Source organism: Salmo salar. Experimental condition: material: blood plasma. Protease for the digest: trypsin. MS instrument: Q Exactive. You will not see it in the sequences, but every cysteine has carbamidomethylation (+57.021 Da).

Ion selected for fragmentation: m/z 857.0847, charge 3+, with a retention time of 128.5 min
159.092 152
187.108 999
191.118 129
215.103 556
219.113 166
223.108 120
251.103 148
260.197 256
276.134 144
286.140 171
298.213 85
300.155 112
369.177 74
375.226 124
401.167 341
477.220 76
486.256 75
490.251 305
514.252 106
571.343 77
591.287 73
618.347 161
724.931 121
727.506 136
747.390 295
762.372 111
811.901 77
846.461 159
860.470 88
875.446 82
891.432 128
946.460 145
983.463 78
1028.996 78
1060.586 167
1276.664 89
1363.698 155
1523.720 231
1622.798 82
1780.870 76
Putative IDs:
* DVADLFQSAVCSSETLVEKN[Deamidated]DLK, 99%
Mods: deamidation on N20
Precursor neutral mass: 2568.232 Da
Ion assignments:
159.092 152 ?
187.108 999 a2
191.118 129 ?
215.103 556 b2
219.113 166 ?
223.108 120 ?
251.103 148 ?
260.197 256 y2
276.134 144 int(FQ)
286.140 171 b3
298.213 85 ?
300.155 112 int(ADL)
369.177 74 ?
375.226 124 y3
401.167 341 b4
477.220 76 ?
486.256 75 a5
490.251 305 y4
514.252 106 b5
571.343 77 ?
591.287 73 ?
618.347 161 y5
724.931 121 ?
727.506 136 ?
747.390 295 y6
762.372 111 y13^2
811.901 77 y14^2
846.461 159 y7
860.470 88 ?
875.446 82 ?
891.432 128 ?
946.460 145 y17-NH3^2
983.463 78 ?
1028.996 78 ?
1060.586 167 y9
1276.664 89 y11
1363.698 155 y12
1523.720 231 y13
1622.798 82 y14
1780.870 76 y16